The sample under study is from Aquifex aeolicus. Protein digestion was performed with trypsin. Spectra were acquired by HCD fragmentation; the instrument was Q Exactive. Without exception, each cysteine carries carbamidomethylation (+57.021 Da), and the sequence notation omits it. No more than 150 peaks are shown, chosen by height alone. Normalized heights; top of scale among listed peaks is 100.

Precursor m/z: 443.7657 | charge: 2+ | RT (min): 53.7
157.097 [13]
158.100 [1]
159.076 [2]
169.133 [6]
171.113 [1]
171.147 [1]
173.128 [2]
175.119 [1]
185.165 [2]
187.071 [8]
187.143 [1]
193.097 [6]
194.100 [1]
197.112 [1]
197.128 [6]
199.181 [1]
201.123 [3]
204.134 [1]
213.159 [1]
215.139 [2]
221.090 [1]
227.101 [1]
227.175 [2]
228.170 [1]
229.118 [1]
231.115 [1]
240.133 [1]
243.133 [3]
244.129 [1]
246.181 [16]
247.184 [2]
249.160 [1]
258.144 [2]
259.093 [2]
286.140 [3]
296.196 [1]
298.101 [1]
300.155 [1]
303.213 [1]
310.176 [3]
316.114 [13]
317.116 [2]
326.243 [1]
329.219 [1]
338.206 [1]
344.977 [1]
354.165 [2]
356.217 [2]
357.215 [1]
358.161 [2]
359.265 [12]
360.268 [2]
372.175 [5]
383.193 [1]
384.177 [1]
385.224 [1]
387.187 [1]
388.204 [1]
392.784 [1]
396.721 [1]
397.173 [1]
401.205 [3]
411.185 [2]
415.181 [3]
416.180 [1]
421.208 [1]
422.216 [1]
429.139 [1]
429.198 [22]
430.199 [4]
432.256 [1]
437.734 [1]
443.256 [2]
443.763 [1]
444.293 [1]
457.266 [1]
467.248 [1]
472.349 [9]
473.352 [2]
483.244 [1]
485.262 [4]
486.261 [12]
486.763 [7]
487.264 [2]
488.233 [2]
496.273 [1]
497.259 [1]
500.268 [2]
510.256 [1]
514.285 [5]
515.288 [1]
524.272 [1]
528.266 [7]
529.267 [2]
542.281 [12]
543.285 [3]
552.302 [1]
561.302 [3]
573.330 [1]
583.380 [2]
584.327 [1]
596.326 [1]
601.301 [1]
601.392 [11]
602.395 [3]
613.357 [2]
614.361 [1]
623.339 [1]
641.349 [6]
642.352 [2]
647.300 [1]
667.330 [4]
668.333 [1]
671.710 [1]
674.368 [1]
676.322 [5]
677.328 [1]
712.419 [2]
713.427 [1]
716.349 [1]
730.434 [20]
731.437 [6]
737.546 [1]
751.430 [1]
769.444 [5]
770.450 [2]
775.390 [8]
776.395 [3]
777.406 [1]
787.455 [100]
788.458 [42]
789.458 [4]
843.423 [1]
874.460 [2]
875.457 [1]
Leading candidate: VGEEIIVK
Confidence in the match: 99%
Chemical formula: C40H71N9O13 | Error: -0.3 ppm | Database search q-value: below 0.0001 | Source protein: Polyribonucleotide nucleotidyltransferase (pnp, O66593) | Taxon: Aquifex aeolicus | Precursor neutral mass: 885.517 Da
Explained peaks:
246.181,y(2)
359.265,y(3)
472.349,y(4)
601.392,y(5)
730.434,y(6)
787.455,y(7)
157.097,b(2)
286.140,b(3)
415.181,b(4)
528.266,b(5)
641.349,b(6)
228.170,y(2)-18
583.380,y(5)-18
712.419,y(6)-18
769.444,y(7)-18
385.224,y(7)-18^2
397.173,b(4)-18
510.256,b(5)-18
623.339,b(6)-18
258.144,a(3)
387.187,a(4)
500.268,a(5)
613.357,a(6)
443.763,precursor^2
159.076,int. GE-28
185.165,int. IV-28
187.071,int. GE
199.181,int. II-28
213.159,int. IV
215.139,int. EI-28
227.175,int. II
243.133,int. EI
259.093,int. EE
298.101,int. GEE-18
316.114,int. GEE
326.243,int. IIV
338.206,int. EII-18
354.165,int. EEI-18
356.217,int. EII
372.175,int. EEI
429.198,int. GEEI
485.262,int. EEII
158.100,b(2)+i
247.184,y(2)+i
317.116,int. GEE+i
360.268,y(3)+i
430.199,int. GEEI+i
473.352,y(4)+i
529.267,b(5)+i
602.395,y(5)+i
614.361,a(6)+i
642.352,b(6)+i
713.427,y(6)-18+i
731.437,y(6)+i
770.450,y(7)-18+i
788.458,y(7)+i
789.458,y(7)+2i